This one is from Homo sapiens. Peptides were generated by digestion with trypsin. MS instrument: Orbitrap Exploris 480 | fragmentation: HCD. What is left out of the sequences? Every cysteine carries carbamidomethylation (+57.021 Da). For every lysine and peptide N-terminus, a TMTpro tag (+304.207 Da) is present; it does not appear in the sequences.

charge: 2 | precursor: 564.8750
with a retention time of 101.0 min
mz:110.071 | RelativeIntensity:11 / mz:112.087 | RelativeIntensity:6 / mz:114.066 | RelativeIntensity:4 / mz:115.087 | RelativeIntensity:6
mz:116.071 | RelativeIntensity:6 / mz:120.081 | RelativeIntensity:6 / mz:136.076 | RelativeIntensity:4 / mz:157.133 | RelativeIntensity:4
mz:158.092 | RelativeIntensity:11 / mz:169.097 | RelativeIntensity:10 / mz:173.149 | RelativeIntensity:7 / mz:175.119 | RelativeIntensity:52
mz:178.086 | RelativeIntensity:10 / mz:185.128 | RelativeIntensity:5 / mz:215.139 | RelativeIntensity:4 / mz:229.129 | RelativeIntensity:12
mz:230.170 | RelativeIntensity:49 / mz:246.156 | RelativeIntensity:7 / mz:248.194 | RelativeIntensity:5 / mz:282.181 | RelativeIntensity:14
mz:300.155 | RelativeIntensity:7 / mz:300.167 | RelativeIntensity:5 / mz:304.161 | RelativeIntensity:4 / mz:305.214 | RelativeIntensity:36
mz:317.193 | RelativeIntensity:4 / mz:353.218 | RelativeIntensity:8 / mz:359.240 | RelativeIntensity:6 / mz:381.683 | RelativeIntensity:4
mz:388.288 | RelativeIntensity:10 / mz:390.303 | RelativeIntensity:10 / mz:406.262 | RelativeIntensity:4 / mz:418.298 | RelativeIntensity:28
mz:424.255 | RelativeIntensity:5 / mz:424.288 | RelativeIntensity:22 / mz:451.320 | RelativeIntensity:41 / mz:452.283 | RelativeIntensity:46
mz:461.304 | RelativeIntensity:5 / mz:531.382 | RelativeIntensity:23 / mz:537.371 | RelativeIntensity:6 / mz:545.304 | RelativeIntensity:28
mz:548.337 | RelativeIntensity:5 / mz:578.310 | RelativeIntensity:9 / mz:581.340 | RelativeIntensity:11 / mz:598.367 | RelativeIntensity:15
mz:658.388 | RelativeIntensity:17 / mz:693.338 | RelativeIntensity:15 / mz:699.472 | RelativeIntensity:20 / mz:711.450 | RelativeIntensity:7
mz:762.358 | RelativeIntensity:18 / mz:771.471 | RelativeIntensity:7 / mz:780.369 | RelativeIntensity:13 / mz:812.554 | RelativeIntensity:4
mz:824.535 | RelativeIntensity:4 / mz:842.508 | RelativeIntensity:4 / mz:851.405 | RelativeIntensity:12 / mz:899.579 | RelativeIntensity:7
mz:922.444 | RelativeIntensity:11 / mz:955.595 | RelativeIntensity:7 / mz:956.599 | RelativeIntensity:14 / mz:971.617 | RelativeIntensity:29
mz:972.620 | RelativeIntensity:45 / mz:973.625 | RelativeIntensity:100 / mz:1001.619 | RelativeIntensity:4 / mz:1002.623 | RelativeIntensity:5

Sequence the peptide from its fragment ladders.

Converting the precursor at m/z 564.8750 (2+) to neutral mass gives 1127.735 Da.

From the C-terminus, the y series, with water plus one proton (19.018) as its origin:
y1 175.119: +156.101 = R
y2 246.156: +71.037 = A
y3 317.193: +71.037 = A
y 598.367: +281.174 = an unread stretch
y 711.450: +113.083 = L/I
Last y -> MH+ (whole peptide): 417.29 = L/I with the terminal +304.21

From the N-terminus, the b series, with one proton (1.007) as its origin:
b1 418.298: +417.291 = L/I with the terminal +304.21
b2 531.382: +113.084 = L/I
b4 699.472: +168.090 = maybe A + P; order not shown
b5 812.554: +113.082 = L/I
Difference between MH+ less water and the last b ion: 298.18 = an unread stretch

From these steps alone: LL(168.090 Da)LAAR. L is written for L/I.

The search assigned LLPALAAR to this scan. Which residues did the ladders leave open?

Gap 168.090 -> PA (168.090)
Calculated mass 1127.735 Da; observed 1127.735 Da.

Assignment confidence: 0.99
Peaks accounted for: [(175.119, "y(1)"), (305.214, "cleaved tag"), (418.298, "b(1)"), (531.382, "b(2)"), (699.472, "b(4)"), (598.367, "y(6)"), (282.181, "int LPA"), (229.129, "y(2)-NH3"), (158.092, "y(1)-NH3"), (581.340, "y(6)-NH3"), (390.303, "a(1)"), (353.218, "int PALA"), (711.450, "y(7)"), (246.156, "y(2)"), (112.087, "imm(R-NH3)"), (300.167, "y(3)-NH3"), (424.255, "int PALAA"), (317.193, "y(3)"), (812.554, "b(5)")]
Probable second peptide in the scan: TGDDSAALLGELAR [z=3] - y(3) 359.240, y(5) 545.304, b(3) 578.310, y(6) 658.388, b(4) 693.338, y(7) 771.471, b(5) 780.369, y(8) 842.508, b(6) 851.405, b(7) 922.444